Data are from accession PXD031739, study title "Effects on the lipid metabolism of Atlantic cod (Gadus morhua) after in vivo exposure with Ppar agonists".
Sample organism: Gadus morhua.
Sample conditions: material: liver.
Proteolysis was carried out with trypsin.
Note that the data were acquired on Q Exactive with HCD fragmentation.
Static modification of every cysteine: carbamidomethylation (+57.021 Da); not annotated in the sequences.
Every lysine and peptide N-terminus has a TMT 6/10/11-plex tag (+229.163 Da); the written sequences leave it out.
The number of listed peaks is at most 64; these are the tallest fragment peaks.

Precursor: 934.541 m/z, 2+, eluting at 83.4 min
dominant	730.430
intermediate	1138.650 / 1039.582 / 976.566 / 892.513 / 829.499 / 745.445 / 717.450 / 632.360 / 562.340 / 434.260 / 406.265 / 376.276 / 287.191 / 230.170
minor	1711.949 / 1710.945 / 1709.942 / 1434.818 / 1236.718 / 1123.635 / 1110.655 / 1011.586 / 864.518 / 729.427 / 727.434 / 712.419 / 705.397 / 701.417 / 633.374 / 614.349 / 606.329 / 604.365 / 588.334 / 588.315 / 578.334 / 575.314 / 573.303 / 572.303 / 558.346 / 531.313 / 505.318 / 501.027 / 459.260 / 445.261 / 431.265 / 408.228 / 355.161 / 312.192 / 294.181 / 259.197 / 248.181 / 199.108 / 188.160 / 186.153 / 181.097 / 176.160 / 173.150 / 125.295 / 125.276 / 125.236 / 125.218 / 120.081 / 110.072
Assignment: GFPTLFFVPAGEK (very strong, 99%)
Molecular formula: C86[13C]8H140N16[15N]2O21 | Share of listed intensity explained: 88% | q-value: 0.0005 | Organism: Gadus morhua | Measured neutral mass: 1867.067 Da | Residues the ladder does not order: none
Fragment assignments:
- imm F, 120.08
- int PT-H2O, 181.10
- int PT, 199.11
- whole tag, 230.17
- a1, 259.20
- b1, 287.19
- int PTL-H2O, 294.18
- int PTL, 312.19
- int PAGE, 355.16
- y1, 376.28
- a2, 406.27
- int LFF, 408.23
- b2, 434.26
- int FPTL, 459.26
- y2, 505.32
- b3, 531.31
- y3, 562.34
- a4, 604.37
- int PTLFF, 606.33
- b4-H2O, 614.35
- b4, 632.36
- y4, 633.37
- int PTLFFV, 705.40
- y5-H2O, 712.42
- a5, 717.45
- b5-H2O, 727.43
- y5, 730.43
- b5, 745.45
- y6, 829.50
- a6, 864.52
- b6, 892.51
- y7, 976.57
- a7, 1011.59
- b7, 1039.58
- a8, 1110.66
- y8, 1123.64
- b8, 1138.65
- y9, 1236.72
- y11, 1434.82